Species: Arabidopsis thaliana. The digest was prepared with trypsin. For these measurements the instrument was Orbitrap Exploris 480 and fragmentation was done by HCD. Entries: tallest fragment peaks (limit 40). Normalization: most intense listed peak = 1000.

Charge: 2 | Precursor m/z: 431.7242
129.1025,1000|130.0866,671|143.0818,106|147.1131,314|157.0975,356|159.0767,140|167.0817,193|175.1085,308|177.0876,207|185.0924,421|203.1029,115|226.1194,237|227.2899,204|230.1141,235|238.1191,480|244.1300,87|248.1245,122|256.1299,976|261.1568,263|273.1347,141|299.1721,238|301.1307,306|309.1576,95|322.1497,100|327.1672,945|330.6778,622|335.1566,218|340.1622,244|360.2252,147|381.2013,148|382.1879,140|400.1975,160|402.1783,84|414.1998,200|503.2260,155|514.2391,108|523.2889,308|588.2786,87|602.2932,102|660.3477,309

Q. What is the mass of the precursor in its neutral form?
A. The value is 861.434 Da, the product of (m/z − 1.00728) and 2.

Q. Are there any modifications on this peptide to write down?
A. No, there is none to report.

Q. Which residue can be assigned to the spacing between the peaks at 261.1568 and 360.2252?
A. The peaks are 99.0684 apart, matching valine (V) with residue mass 99.0684.

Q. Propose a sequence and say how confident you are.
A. TTHYVNK
Probability: 0.99

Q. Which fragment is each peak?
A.
y(1)-18: 129.1025
y(1)-17: 130.0866
y(1): 147.1131
a(2): 175.1085
b(2)-18: 185.0924
b(2): 203.1029
y(2)-17: 244.1300
y(2): 261.1568
b(3)-18: 322.1497
y(5)^2+: 330.6778
b(3): 340.1622
y(3): 360.2252
y(6)^2+: 381.2013
internal-HYV: 400.1975
internal-THY: 402.1783
b(4): 503.2260
internal-HYVN: 514.2391
y(4): 523.2889
b(5): 602.2932
y(5): 660.3477

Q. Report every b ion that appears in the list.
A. b2, b3, b4 and b5.

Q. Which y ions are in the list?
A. y1, y2, y3, y4, y5 and y6.